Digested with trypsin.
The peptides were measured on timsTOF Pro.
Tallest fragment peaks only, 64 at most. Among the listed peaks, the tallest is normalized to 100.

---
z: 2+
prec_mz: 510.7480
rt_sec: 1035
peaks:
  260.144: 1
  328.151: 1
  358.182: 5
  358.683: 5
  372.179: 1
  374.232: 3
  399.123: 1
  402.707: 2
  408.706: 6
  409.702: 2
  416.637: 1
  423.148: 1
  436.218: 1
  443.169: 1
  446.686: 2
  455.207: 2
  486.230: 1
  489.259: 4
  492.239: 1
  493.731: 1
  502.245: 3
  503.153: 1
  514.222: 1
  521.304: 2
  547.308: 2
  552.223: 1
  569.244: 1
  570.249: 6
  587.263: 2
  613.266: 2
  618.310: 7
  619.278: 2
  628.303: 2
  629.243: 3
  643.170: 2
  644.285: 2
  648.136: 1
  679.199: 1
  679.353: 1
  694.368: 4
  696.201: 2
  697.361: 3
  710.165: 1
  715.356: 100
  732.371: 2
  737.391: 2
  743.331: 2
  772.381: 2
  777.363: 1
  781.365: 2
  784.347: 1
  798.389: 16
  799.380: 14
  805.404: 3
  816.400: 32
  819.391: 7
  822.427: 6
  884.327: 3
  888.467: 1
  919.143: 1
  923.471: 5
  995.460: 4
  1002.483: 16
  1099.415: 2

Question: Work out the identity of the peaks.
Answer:
* 374.232 = y3 +INK
* 489.259 = y4 +D
* 618.310 = y5 +E
* 715.356 = y6 +P
* 358.182 = y6(2+)
* 816.400 = y7 +T
* 408.706 = y7(2+)
* 798.389 = y7-H2O
* 799.380 = y7-NH3
* 514.222 = b5-H2O
* 629.243 = b6-H2O
* 502.245 = precursor-NH3(2+)
* 455.207 = int. PEDI

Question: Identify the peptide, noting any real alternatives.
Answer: GFTPEDINK
ID confidence: strong, 95%
Other possibilities: none close

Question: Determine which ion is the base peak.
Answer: m/z 715.356 represents y6, namely the last 6 residues (PEDINK), charge 1+.